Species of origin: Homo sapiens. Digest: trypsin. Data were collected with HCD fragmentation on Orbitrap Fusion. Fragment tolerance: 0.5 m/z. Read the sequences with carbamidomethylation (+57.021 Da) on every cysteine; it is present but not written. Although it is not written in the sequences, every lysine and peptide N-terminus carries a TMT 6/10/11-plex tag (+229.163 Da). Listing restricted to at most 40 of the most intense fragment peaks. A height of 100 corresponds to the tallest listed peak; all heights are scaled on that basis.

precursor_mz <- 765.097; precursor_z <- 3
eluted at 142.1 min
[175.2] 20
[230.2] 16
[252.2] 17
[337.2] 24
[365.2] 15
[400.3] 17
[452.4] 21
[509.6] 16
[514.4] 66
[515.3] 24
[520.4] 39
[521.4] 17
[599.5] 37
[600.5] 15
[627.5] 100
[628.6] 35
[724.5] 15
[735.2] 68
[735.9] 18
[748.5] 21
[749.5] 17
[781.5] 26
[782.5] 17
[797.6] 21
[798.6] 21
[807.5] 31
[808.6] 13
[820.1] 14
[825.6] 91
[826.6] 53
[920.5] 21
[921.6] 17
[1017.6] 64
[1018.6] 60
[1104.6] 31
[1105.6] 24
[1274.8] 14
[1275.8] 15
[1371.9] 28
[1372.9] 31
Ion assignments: 175.2 y1; 520.4 y4; 748.5 y6; 920.5 y8; 1017.6 y9; 509.6 y9++; 1104.6 y10; 1274.8 y12; 1371.9 y13; 735.2 y14++; 400.3 b2; 514.4 b3; 627.5 b4; 724.5 b5; 825.6 b6; 807.5 b6-H2O; 599.5 a4; 797.6 a6; 515.3 b3 13C; 521.4 y4 13C; 628.6 b4 13C; 826.6 b6 13C; 1105.6 y10 13C
Candidate: GINLPTPPGLSPGDLDVFVR
Est. probability: 99%
Also possible: none found
Share of listed intensity explained: 70%
Backbone bonds with an ion: 13 of 19
Source protein: Coiled-coil and C2 domain-containing protein 1A (CC2D1A, Q6P1N0)
Protein's organism: Homo sapiens
Measured neutral mass: 2292.269 Da
Order not shown by the fragments: G1-I2, G9-L10, G13-D14, L15-D16, V17-V19